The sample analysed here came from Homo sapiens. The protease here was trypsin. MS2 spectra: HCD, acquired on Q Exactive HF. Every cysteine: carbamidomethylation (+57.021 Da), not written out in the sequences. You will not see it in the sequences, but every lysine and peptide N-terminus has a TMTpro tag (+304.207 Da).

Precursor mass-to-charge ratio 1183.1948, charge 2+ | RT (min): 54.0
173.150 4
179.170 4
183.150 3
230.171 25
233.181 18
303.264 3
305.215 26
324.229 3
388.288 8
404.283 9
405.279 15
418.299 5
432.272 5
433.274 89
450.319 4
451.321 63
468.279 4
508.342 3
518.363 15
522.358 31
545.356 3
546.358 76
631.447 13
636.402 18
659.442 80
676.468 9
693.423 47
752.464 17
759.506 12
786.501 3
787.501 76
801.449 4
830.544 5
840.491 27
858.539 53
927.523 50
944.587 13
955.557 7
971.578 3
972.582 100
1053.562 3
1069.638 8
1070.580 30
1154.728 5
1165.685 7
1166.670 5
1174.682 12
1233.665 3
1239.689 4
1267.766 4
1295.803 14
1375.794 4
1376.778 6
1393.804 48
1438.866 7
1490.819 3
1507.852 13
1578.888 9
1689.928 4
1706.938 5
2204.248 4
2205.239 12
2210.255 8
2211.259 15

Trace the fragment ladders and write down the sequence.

The neutral mass is 2364.375 Da for the 2+ precursor at m/z 1183.1948.

y series read C-terminus first; origin at water plus a proton (19.018):
y1 451.321: +432.303 = K(+304.21)
y2 522.358: +71.037 = A
y3 636.402: +114.044 = N
y4 693.423: +57.021 = G
y5 840.491: +147.068 = F
y6 927.523: +87.032 = S
y7 1070.580: +143.057 = E(+14.02)
y 1393.804: +323.224 = a stretch of undetermined residues
y 1507.852: +114.048 = N
y 1578.888: +71.036 = A
y 1706.938: +128.050 = Q
Final y -> MH+: 658.44 = a stretch of undetermined residues

b ladder (N-terminus first), start = proton (1.007):
b1 433.274: +432.267 = Q with the terminal +304.21
b2 546.358: +113.084 = L/I
b3 659.442: +113.084 = L/I
b4 787.501: +128.059 = Q
b5 858.539: +71.038 = A
b6 972.582: +114.043 = N
b7 1069.638: +97.056 = P
b9 1295.803: +226.165 = possibly L/I + L/I
b10 1438.866: +143.063 = E(+14.02)

That gives QLLQANP(226.165 Da)E(me)SFGNAK; these steps do not settle the rest. L stands for leucine or isoleucine, which have the same mass.

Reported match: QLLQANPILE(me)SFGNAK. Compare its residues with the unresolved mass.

IL weighs 226.168, for the gap of 226.165.
Calculated mass 2364.366 Da; observed 2364.375 Da.

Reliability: 90%
Labelled peaks: b6 972.582; b1 433.274; b3 659.442; b2 546.358; b4 787.501; y1 451.321; b5 858.539; y6 927.523; y10 1393.804; y4 693.423; y2 522.358; y7 1070.580; y5 840.491; cleaved tag 305.215; y3 636.402; a2 518.363; a1 405.279; b9 1295.803; a6 944.587; a3 631.447; y11 1507.852; a4 759.506; p-NH3^2+ 1174.682; y12 1578.888; b7 1069.638; b10 1438.866; b8-NH3 1165.685; b6-NH3 955.557; y10-NH3 1376.778; a5 830.544; y13 1706.938; y13-NH3 1689.928; y10-H2O 1375.794; int. PIL 324.229; y7-NH3 1053.562; y11-NH3 1490.819